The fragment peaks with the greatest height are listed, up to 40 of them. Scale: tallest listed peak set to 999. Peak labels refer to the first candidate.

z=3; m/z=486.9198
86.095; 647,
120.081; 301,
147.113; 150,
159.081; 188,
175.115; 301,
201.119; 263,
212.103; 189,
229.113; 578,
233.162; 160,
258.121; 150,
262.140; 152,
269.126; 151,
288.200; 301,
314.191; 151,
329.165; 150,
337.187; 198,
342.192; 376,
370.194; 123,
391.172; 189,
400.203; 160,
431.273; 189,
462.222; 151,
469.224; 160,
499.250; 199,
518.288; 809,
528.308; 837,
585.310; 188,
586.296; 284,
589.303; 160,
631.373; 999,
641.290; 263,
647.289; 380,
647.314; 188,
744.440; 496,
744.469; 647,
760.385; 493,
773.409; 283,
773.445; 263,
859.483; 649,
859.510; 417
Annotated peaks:
ion	m/z
y1	147.11
y2	262.14
y4	462.22
y6	647.29
y7	760.39
b2	258.12
b5	586.30
b4-H2O	469.22
imm L/I	86.10
Best hit: AWTQVLLGQAEDK
Chance of being right: 99%
PTMs: none
Calculated mass: 1457.7514 Da
Mass error: -9.5 ppm
Share of listed intensity explained: 20%

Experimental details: The origin of the sample is Homo sapiens. The sample: strain: 585A1 induced pluripotent stem cell line; material: cells. Proteolysis was carried out with trypsin. The mass spectrometer used for acquisition was TripleTOF 5600.